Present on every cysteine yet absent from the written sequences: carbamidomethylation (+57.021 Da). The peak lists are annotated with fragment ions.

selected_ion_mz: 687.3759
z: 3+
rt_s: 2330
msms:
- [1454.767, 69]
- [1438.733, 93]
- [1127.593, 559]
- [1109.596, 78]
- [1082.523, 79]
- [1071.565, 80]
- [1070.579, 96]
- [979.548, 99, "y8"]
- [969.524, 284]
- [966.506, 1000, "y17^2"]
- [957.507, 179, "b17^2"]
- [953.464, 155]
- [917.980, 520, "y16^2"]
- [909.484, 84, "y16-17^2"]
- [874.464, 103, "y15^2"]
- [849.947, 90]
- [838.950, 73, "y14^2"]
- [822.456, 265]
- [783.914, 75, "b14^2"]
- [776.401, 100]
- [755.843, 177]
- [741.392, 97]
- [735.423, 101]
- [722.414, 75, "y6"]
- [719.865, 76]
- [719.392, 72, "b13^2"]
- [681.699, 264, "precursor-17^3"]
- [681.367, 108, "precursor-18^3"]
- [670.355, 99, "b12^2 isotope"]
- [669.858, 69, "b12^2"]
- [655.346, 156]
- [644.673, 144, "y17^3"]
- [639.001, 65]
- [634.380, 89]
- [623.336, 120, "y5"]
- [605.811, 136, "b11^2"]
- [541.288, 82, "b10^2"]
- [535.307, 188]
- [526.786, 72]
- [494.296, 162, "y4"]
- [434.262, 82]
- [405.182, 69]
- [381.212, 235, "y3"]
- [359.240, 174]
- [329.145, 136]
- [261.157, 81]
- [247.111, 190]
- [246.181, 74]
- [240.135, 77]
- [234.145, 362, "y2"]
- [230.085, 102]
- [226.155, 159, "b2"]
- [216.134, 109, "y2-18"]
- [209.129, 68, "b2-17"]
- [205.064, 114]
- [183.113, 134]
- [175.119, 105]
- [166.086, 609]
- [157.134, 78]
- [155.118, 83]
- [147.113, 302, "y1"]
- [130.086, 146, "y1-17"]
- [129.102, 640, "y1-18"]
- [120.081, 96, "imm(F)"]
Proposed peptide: KPSASERLPDEKVELFSK
How sure: 0.99
Modified residues: none
Error: +5.3 ppm
Intensity explained: 52%
Measured neutral mass: 2059.106 Da

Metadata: Sample origin: Homo sapiens. Sample conditions: clinical group: histologically normal; time: fetal; material: ovary; extract: basic reversed-phase peptide fractionation; method: basic reversed-phase fractionation, LTQ Orbitrap Elite; fraction: 01. Proteins were digested with trypsin. Fragmented using HCD.